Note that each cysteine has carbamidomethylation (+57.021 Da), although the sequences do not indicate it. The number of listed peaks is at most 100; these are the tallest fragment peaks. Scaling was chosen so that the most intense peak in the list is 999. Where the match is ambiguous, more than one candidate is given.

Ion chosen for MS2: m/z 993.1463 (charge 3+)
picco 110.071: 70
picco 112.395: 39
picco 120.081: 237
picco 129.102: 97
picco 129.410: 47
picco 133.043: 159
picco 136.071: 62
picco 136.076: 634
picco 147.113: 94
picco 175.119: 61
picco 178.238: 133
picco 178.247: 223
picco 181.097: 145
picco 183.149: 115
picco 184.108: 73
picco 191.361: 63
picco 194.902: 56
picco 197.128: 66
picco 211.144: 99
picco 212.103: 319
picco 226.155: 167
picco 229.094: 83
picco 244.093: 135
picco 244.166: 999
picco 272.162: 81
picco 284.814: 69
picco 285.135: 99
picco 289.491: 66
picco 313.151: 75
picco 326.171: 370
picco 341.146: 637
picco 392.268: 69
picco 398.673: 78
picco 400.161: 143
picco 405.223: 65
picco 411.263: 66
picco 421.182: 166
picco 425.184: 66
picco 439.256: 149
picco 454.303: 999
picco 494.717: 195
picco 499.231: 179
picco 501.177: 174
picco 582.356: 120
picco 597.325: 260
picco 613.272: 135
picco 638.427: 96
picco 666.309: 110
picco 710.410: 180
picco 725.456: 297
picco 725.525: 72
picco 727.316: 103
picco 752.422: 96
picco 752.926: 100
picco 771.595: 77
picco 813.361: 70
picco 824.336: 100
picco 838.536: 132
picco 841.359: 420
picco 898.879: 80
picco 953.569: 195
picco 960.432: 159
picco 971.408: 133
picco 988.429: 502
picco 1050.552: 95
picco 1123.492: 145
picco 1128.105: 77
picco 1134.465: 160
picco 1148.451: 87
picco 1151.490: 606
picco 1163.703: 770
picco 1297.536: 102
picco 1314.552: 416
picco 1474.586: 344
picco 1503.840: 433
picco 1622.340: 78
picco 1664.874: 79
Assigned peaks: {"H immonium": 110.071, "F immonium": 120.081, "y1-H2O": 129.102, "C(cam) immonium": 133.043, "Y immonium": 136.076, "y1": 147.113, "int. PL-CO": 183.149, "int. PN-CO": 184.108, "int. PL": 211.144, "int. PN": 212.103, "y2-H2O": 226.155, "int. NN": 229.094, "int. NE": 244.093, "y2": 244.166, "int. ISA": 272.162, "b2": 285.135, "int. PLD": 326.171, "int. PNE": 341.146, "b3": 400.161, "y8-NH3++": 411.263, "b7++": 421.182, "int. NFY": 425.184, "int. PLDI": 439.256, "y4": 454.303, "b8++": 494.717, "b4": 499.231, "int. CPNE": 501.177, "y11++": 582.356, "int. PLDISA": 597.325, "b5": 613.272, "y6": 638.427, "int. PNEPLD": 666.309, "y7": 725.456, "b6": 727.316, "y14++": 752.422, "y14++ M+1": 752.926, "a7": 813.361, "b7-NH3": 824.336, "y8": 838.536, "b7": 841.359, "y9": 953.569, "a8": 960.432, "b8-NH3": 971.408, "b8": 988.429, "a9": 1123.492, "b9-NH3": 1134.465, "b9": 1151.490, "y11": 1163.703, "b10-NH3": 1297.536, "b10": 1314.552, "b11": 1474.586, "y14": 1503.840}
Best hit: HFDVNNNFYYCPNEPLDISAIPLPK
Confidence: 99%
Theoretical neutral mass: 2976.4116 Da
Share of listed intensity explained: 85%
Residues whose order the peaks leave open: H1-F2, P12-E14, P15-L16, A20-I21, P22-L23

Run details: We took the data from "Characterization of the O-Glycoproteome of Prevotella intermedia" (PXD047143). Origin (species): Prevotella intermedia ATCC 25611 = DSM 20706. Sample conditions: strain: ATCC 25611. Digested with trypsin. Acquisition details: instrument Orbitrap Fusion Lumos, fragmentation HCD.